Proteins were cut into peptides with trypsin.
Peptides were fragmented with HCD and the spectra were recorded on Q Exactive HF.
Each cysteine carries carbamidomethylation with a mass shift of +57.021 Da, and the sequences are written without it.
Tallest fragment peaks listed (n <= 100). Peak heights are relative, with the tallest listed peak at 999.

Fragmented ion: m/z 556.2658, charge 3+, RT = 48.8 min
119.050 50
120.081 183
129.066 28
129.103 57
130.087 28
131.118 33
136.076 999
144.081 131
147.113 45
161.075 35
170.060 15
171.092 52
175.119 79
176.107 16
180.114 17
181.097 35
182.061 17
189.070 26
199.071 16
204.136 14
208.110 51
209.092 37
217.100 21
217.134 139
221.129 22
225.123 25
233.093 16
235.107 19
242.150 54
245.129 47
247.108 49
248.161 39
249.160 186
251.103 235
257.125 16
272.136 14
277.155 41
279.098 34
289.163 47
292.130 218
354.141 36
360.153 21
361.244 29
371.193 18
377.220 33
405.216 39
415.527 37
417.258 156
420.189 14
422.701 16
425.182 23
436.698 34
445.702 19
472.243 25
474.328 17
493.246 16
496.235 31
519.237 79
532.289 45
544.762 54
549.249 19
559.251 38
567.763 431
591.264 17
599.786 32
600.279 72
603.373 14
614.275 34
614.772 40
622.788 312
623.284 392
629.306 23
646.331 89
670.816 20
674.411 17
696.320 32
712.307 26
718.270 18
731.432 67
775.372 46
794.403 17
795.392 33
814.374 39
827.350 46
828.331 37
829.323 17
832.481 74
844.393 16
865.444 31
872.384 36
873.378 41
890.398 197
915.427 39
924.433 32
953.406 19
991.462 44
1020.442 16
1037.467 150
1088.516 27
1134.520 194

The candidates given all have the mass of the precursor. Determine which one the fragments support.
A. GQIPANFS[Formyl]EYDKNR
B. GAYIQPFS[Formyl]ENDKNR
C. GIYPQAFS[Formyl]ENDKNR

The peptide is GAYIQPFS[Formyl]ENDKNR (B). Totals of matched b and y ions: 4 for A, 15 for B and 10 for C.

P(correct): 90%
Annotated peaks: 120.081 = immonium F | 129.066 = b2 | 136.076 = immonium Y | 175.119 = y1 | 217.134 = int(PF-CO) | 235.107 = int(AY) | 242.150 = int(IQ) | 245.129 = int(PF) | 249.160 = int(YI-CO) | 272.136 = y2-NH3 | 277.155 = int(YI) | 289.163 = y2 | 292.130 = b3 | 360.153 = int(PFS[Formyl]) | 377.220 = a4 | 405.216 = b4 | 417.258 = y3 | 436.698 = y7-H2O^2 | 445.702 = y7^2 | 519.237 = y8^2 | 532.289 = y4 | 559.251 = y9-NH3^2 | 567.763 = y9^2 | 622.788 = y10-H2O^2 | 623.284 = y10-NH3^2 | 629.306 = y5-NH3 | 646.331 = y5 | 718.270 = int(PFS[Formyl]END) | 775.372 = y6 | 872.384 = y7-H2O | 873.378 = y7-NH3 | 890.398 = y7 | 1020.442 = y8-NH3 | 1037.467 = y8 | 1134.520 = y9